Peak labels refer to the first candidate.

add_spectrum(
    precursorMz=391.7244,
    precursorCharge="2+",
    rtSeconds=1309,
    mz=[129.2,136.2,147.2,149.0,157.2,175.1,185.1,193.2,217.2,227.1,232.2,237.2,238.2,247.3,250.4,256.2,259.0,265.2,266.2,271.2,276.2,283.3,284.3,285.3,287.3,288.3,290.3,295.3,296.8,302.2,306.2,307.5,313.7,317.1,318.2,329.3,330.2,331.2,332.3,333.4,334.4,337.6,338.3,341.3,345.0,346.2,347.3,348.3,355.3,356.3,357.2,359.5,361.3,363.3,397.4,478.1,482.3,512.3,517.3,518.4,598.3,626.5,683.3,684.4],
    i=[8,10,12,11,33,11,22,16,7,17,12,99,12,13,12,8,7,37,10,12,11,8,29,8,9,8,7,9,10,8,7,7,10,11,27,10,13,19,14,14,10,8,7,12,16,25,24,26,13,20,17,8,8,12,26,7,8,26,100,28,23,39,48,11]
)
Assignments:
129.2  a2+
157.2  b2+
185.1  y1+
271.2  b3+
284.3  y2+
313.7  y5++
397.4  y3+
482.3  b5-NH3+
512.3  y4+
598.3  b6+
626.5  y5+
683.3  y6+
684.4  y6+ 13C
Candidates, best first:
- VGNDIVR(+10) (toss-up)
- VGNDLVR(+10) (toss-up)
Mass alone cannot separate the I and L versions.
Measured neutral mass: 781.434 Da

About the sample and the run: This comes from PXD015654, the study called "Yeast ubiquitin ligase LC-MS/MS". The sample was obtained from Saccharomyces cerevisiae. Recorded for this sample: material: cells; medium: synthetic complete medium (SILAC light/heavy); time: early logarithmic phase. Digestion enzyme: trypsin. The instrument was LTQ Orbitrap Velos, and the fragmentation method was CID. Fragments were measured at unit resolution, so match them within 0.5 m/z.